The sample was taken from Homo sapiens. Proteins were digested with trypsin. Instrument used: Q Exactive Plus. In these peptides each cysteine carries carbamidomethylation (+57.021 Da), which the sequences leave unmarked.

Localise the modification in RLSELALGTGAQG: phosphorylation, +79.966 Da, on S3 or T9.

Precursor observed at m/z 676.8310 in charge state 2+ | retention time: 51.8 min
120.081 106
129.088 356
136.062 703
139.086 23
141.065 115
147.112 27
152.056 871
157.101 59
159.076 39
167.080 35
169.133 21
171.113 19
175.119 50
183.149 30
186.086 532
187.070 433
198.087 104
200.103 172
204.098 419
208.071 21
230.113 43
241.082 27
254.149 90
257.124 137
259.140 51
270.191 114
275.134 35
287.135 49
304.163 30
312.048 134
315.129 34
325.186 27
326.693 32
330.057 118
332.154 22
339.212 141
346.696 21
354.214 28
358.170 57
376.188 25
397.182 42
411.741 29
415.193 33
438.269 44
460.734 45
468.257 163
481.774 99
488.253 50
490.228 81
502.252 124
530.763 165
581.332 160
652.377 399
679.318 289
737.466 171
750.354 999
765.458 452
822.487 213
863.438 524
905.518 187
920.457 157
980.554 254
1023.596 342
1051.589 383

Position of the modification: S3. Written out: RLS(+79.97)ELALGTGAQG. Checked against b5 at 679.318, b6 at 750.354 and b7 at 863.438: S3 fits, no fit for T9.

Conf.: 0.99
Ion assignments:
- 750.354: b6
- 186.086: y2-H2O
- 863.438: b7
- 765.458: b7-H3PO4
- 187.070: y2-NH3
- 204.098: y2
- 652.377: b6-H3PO4
- 1051.589: b11-H3PO4
- 679.318: b5
- 980.554: b10-H3PO4
- 822.487: b8-H3PO4
- 200.103: int. AQ
- 530.763: b10-H2O 2+
- 468.257: b4-H3PO4
- 581.332: b5-H3PO4
- 920.457: b8
- 339.212: b3-H3PO4
- 257.124: y3-H2O
- 502.252: b9-H2O 2+
- 141.065: int. GT-H2O
- 270.191: b2
- 490.228: y6
- 358.170: int. TGAQ
- 287.135: int. GTGA
- 460.734: b8 2+
- 230.113: int. TGA
- 159.076: int. GT
- 275.134: y3
- 315.129: y4-NH3
- 415.193: y5-H2O
- 326.693: b6-H3PO4 2+
- 411.741: b8-H3PO4 2+
- 332.154: y4
- 171.113: int. LG